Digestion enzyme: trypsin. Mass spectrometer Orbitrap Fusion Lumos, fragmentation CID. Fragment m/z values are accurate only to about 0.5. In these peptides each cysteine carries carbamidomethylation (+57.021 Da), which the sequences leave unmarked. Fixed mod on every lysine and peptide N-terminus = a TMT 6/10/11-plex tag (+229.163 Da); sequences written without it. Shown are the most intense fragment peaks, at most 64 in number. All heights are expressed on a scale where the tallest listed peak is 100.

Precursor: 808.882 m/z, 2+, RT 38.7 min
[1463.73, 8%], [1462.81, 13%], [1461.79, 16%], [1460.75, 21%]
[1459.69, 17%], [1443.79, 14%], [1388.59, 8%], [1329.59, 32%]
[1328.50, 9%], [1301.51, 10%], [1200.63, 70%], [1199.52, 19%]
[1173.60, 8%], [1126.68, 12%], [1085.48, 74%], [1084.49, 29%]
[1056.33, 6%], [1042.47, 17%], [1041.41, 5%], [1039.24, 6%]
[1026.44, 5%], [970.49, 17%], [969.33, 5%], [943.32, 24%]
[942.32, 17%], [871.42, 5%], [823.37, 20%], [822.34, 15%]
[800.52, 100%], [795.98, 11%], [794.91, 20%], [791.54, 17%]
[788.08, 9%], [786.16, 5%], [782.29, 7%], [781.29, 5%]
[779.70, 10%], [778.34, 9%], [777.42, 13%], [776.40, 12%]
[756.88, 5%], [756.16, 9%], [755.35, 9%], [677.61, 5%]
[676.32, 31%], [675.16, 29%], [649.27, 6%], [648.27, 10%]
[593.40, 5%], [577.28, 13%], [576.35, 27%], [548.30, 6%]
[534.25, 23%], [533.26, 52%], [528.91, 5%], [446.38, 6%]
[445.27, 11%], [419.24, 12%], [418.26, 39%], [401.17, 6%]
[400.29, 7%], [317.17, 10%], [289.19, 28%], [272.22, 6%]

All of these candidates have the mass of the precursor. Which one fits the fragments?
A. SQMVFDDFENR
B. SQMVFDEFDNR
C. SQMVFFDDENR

Answer: C

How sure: 99%
Peak labels: y4 533.26, y3 418.26, b4 675.16, b7 1084.49, y2 or a1 289.19, b3 576.35, y4 isotope 534.25, b8 1199.52, y7 942.32, b5 822.34, b3 isotope 577.28, y3 isotope 419.24, b2 445.27, y5 648.27, b1 317.17, b9 1328.50, y3-H2O 400.29, y2-NH3 272.22, a3 548.30, y8 1041.41, b6 969.33